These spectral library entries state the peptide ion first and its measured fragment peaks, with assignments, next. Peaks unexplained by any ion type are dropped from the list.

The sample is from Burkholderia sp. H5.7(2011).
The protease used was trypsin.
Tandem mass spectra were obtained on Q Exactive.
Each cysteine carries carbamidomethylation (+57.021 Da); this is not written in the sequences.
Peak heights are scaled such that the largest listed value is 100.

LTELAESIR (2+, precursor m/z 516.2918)
74.061;6 <Imm-T>,
84.045;7 <Imm-E-H2O>,
86.097;100 <Imm-L/I>,
102.056;10 <Imm-E>,
157.134;2 <internal-LA-CO>,
158.093;3 <y1-NH3>,
173.093;2 <internal-AE-CO>,
173.129;3 <internal-SI-CO>,
175.119;18 <y1>,
185.129;2 <internal-LA>,
187.144;34 <a2>,
197.129;31 <b2-H2O>,
201.088;4 <internal-AE>,
201.124;3 <internal-SI>,
203.103;8 <internal-TE-CO>,
213.087;5 <internal-TE-H2O>,
215.139;23 <b2>,
225.123;1 <internal-EL-H2O>,
231.098;13 <internal-TE>,
243.134;3 <internal-EL>,
271.177;1 <y2-NH3>,
288.121;2 <internal-AES>,
288.201;3 <y2>,
326.171;17 <b3-H2O>,
344.182;9 <b3>,
358.210;2 <y3-NH3>,
375.236;17 <y3>,
401.204;2 <internal-LAES>,
415.220;1 <internal-TELA>,
486.267;2 <y4-H2O>,
504.278;18 <y4>,
557.301;1 <y5-H2O>,
558.294;2 <y5-NH3>,
575.315;48 <y5>,
688.400;39 <y6>,
799.431;6 <y7-H2O>,
817.443;48 <y7>,
900.478;1 <y8-H2O>,
918.490;19 <y8>
Probability: 0.99

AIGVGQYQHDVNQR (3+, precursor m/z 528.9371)
110.072;8 <Imm-H>,
129.103;34 <internal-GV-CO>,
136.076;14 <Imm-Y>,
143.118;3 <internal-IG-CO>,
157.098;9 <internal-GV>,
157.134;100 <a2>,
158.093;3 <y1-NH3>,
171.113;2 <internal-IG>,
175.119;16 <y1>,
185.129;23 <b2>,
186.087;12 <internal-GQ>,
214.119;5 <internal-VN>,
242.151;9 <b3>,
285.159;3 <internal-VGQ>,
286.151;2 <y2-NH3>,
292.131;3 <internal-QY>,
303.178;5 <y2>,
342.177;3 <internal-VNQ>,
349.151;3 <internal-GQY>,
384.691;7 <y6++>,
417.220;8 <y3>,
439.716;3 <y7-H2O++>,
440.210;4 <y7-NH3++>,
516.290;15 <y4>,
585.276;4 <y9-H2O++>,
585.771;6 <y9-NH3++>,
622.792;34 <y10++>,
631.317;18 <y5>,
672.331;7 <y11++>,
691.833;3 <y12-H2O++>,
692.328;8 <y12-NH3++>,
700.839;52 <y12++>,
768.377;31 <y6>,
879.402;5 <y7-NH3>,
896.434;17 <y7>,
1059.499;17 <y8>,
1244.573;4 <y10>
Probability: 0.99

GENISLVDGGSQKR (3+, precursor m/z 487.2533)
101.072;18 <Imm-Q>,
102.056;15 <Imm-E>,
158.093;5 <y1-NH3>,
159.077;55 <a2>,
175.120;59 <y1>,
187.072;40 <b2>,
301.115;29 <b3>,
316.678;18 <y6++>,
374.193;22 <y7++>,
423.725;34 <y8++>,
480.271;17 <y9++>,
523.785;46 <y10++>,
614.341;5 <y6-H2O>,
632.347;62 <y6>,
729.359;9 <y7-H2O>,
747.376;100 <y7>,
846.446;55 <y8>,
959.521;13 <y9>,
1046.562;30 <y10>
Probability: 0.99